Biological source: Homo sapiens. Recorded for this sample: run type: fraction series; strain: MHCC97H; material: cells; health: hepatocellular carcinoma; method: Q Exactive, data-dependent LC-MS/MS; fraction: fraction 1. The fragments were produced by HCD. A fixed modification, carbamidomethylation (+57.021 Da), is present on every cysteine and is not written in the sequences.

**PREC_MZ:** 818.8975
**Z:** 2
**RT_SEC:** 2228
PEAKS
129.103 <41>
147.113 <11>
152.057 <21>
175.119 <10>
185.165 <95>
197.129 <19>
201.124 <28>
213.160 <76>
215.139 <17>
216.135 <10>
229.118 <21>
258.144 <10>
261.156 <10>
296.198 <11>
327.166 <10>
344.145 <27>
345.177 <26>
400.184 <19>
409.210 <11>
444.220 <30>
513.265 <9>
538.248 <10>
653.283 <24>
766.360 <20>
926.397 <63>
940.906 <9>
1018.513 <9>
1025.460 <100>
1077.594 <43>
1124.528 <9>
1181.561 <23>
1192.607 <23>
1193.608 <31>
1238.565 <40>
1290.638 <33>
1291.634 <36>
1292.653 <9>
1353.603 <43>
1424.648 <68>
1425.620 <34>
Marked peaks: 147.113 [y1 +K]; 409.210 [y3 +FD]; 538.248 [y4 +E]; 653.283 [y5 +D]; 766.360 [y6 +I]; 926.397 [y7 +C]; 1025.460 [y8 +V]; 1124.528 [y9 +V]; 1181.561 [y10 +G]; 1238.565 [y11 +G]; 1353.603 [y12 +D]; 1424.648 [y13 +A]; 213.160 [b2 +VL]; 513.265 [b6]; 129.103 [y1-H2O]; 185.165 [a2]; 201.124 [int. ID-CO]; 229.118 [int. ID]
Sequence: VLADGGVVCIDEFDK (confidence 99%)
Modified residues: only the fixed ones
Theoretical neutral mass: 1635.7814 Da
Error: -0.6 ppm
Matched intensity: 61%
Cleavages seen: 12 of 14
Protein: DNA replication licensing factor MCM5 (MCM5, P33992)
Taxon: Homo sapiens